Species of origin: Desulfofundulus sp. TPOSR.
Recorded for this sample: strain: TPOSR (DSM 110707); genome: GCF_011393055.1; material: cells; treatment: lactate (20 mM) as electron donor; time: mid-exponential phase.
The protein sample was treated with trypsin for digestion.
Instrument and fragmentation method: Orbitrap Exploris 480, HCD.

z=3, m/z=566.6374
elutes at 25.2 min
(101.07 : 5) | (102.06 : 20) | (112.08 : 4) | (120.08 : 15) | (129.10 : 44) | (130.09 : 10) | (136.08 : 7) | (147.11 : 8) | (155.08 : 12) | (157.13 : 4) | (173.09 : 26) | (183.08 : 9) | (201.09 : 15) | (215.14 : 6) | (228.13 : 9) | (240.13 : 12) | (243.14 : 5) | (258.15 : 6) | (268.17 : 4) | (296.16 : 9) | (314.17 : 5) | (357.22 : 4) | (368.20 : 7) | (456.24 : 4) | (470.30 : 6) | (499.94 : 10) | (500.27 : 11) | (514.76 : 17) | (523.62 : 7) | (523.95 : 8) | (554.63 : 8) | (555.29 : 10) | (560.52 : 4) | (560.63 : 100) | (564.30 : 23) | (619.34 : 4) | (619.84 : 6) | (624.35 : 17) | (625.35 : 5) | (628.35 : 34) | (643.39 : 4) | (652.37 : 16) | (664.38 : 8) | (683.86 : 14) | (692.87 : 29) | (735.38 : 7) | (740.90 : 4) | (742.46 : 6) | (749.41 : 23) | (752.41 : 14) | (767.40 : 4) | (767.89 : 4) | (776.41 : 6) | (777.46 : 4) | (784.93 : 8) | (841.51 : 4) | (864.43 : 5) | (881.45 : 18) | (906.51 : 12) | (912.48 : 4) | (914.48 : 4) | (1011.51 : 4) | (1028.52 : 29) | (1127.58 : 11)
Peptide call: EALEKVFEQYRGTK (high, 99%)
Formula: C76H120N20O24
Theoretical neutral mass: 1696.8784 Da
Precursor mass error: +7.0 ppm
Bond coverage: 10 of 13
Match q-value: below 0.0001
Precursor neutral mass: 1696.890 Da
Assignments:
101.07	imm Q
102.06	a1
120.08	imm F
129.10	y1-H2O
130.09	y1-NH3
136.08	imm Y
147.11	y1
173.09	a2
183.08	b2-H2O
201.09	b2
215.14	internal-LE-CO
240.13	internal-EK-H2O
243.14	internal-LE
258.15	internal-EK
296.16	b3-H2O
314.17	b3
368.20	y6-NH3^2
470.30	internal-LEKV
499.94	y12^3
500.27	y12^3 13C
514.76	y8^2
523.62	y13^3
523.95	y13^3 13C
555.29	y9-H2O^2
560.63	prec-H2O^3
564.30	y9^2
619.34	y10-H2O^2
619.84	y10-NH3^2
624.35	y5
628.35	y10^2
652.37	b6-H2O
683.86	y11-H2O^2
692.87	y11^2
735.38	y6-NH3
740.90	y12-NH3^2
749.41	y12^2
752.41	y6
767.40	b13-H2O^2
767.89	b13-NH3^2
776.41	b13^2
784.93	y13^2
864.43	y7-NH3
881.45	y7
1011.51	y8-NH3
1028.52	y8
1127.58	y9